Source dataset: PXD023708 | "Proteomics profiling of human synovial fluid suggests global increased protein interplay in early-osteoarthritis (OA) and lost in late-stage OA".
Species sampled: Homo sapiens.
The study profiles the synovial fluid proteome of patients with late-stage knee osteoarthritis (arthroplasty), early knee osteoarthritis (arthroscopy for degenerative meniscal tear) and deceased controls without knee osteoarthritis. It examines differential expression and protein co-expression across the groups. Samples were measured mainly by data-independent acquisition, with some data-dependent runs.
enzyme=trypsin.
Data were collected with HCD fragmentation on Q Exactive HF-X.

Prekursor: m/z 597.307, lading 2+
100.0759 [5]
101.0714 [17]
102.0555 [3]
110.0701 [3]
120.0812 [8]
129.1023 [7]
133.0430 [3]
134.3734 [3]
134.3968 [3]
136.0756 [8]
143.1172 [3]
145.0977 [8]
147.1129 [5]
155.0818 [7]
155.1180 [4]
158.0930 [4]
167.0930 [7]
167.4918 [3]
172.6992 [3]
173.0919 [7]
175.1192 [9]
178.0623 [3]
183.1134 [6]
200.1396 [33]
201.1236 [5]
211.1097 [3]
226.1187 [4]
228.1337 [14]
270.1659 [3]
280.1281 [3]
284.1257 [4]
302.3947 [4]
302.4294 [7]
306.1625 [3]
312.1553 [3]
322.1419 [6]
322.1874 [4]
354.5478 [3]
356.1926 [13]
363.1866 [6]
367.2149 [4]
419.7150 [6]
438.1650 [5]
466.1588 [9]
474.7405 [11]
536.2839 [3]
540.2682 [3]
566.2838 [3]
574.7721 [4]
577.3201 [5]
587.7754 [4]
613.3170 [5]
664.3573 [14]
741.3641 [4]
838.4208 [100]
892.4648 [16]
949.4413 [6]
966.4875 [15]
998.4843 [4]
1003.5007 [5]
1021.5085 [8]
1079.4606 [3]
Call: NLQPQYQFR
ID confidence: 99%
Theoretical neutral mass: 1192.5989 Da; Share of listed intensity explained: 52%; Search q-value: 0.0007; From protein: Complement C1r subcomponent (C1R, P00736); Residues: 323-331; Organism: Homo sapiens; Cleavage: one end was not made by the enzyme
Ion assignments: {"101.0714": "imm Q", "120.0812": "imm F", "136.0756": "imm Y", "158.0930": "y1-NH3", "175.1192": "y1", "200.1396": "a2", "211.1097": "b2-NH3", "226.1187": "QP internal", "228.1337": "b2", "322.1874": "y2", "356.1926": "b3", "419.7150": "y6(2+)", "613.3170": "y4", "741.3641": "y5", "838.4208": "y6", "949.4413": "y7-NH3", "966.4875": "y7"}